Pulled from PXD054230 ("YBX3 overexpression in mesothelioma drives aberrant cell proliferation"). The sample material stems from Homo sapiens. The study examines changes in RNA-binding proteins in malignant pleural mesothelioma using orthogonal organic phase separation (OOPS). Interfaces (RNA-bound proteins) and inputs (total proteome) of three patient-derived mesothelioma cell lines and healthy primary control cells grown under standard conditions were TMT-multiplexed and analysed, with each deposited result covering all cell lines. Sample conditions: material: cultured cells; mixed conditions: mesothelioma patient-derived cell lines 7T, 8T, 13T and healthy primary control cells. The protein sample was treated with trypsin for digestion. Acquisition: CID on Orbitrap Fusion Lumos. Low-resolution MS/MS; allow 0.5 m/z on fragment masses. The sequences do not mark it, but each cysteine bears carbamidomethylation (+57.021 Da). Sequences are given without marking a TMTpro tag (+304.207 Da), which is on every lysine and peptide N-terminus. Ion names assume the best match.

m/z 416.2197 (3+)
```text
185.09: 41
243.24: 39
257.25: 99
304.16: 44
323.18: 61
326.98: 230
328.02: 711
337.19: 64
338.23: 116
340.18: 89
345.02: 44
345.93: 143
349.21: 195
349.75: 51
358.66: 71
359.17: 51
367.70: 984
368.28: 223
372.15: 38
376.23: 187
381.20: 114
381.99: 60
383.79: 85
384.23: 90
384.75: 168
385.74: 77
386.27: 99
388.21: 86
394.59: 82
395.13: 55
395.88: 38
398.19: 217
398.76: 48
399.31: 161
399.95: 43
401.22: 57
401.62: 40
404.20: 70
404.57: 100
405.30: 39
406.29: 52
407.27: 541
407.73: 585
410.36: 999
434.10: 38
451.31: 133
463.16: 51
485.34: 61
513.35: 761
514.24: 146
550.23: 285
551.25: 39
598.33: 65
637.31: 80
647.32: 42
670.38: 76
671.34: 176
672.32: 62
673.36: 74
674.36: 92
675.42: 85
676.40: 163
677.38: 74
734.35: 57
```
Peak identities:
| m/z | ion |
|---|---|
| 349.21 | y3 +SSR |
| 406.29 | y4 +G |
| 463.16 | y5 +G |
| 550.23 | y6 +S |
| 637.31 | y7 +S |
| 734.35 | y8 +P |
| 367.70 | y8++ |
| 376.23 | b1 +A |
| 513.35 | b2 +H |
| 257.25 | b2++ |
| 388.21 | y4-H2O |
| 383.79 | b5-H2O++ |
| 485.34 | a2 |
| 410.36 | precursor-H2O+++ |
| 514.24 | b2 isotope |
| 551.25 | y6 isotope |
Assignment: AHPSSGGSSR (prob. 0.99)
Modified residues: only the fixed ones; Precursor error: -1.1 ppm; Source protein: Phosphopentomutase (PGM2, Q96G03); Protein's organism: Homo sapiens